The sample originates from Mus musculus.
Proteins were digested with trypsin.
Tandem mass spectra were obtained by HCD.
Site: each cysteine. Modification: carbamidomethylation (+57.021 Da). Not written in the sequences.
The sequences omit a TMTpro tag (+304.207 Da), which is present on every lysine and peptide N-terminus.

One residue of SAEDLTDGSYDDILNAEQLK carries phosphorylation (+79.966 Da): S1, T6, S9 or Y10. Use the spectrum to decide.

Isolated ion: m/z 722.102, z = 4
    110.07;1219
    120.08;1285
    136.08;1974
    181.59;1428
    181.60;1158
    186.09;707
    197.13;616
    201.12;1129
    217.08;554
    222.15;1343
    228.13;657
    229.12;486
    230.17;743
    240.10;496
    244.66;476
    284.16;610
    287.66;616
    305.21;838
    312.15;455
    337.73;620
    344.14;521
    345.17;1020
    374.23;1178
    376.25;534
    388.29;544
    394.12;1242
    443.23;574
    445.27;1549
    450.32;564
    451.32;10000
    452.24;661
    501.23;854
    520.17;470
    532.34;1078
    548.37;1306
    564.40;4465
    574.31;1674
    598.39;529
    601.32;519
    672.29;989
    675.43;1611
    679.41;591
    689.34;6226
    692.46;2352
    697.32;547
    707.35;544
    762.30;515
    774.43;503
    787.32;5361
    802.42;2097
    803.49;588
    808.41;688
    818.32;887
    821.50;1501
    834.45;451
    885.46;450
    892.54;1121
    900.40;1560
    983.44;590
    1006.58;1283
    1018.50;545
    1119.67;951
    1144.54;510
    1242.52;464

b3+ at 672.29, b4+ at 787.32 and b5+ at 900.40: consistent with S1, not with T6. The signal assigned to b3+ at 672.29, b4+ at 787.32 and b5+ at 900.40 is compatible with S1 and not with S9. ion(s): b3+ at 672.29, b4+ at 787.32 and b5+ at 900.40 | fits: S1 | does not fit: Y10. The residue carrying it is S1: S(ph)AEDLTDGSYDDILNAEQLK.

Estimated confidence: 0.99
Peak identities:
* 451.32 = y1+
* 689.34 = b4-H3PO4+
* 787.32 = b4+
* 564.40 = y2+
* 692.46 = y3+
* 802.42 = b5-H3PO4+
* 136.08 = imm. Y
* 574.31 = b3-H3PO4+
* 675.43 = y3-NH3+
* 900.40 = b5+
* 445.27 = b2-H3PO4+
* 821.50 = y4+
* 1006.58 = y6+
* 394.12 = int(YDD)
* 201.12 = int(DL-CO)
* 892.54 = y5+
* 672.29 = b3+
* 1119.67 = y7+
* 305.21 = tag ion
* 186.09 = int(NA)
* 228.13 = int(LN)
* 983.44 = b6-H2O+
* 803.49 = y4-H2O+
* 217.08 = int(TD)
* 1018.50 = b7-H3PO4+
* 344.14 = int(DDI)
* 229.12 = int(DL)
* 1242.52 = b9-H2O+
* 885.46 = y13++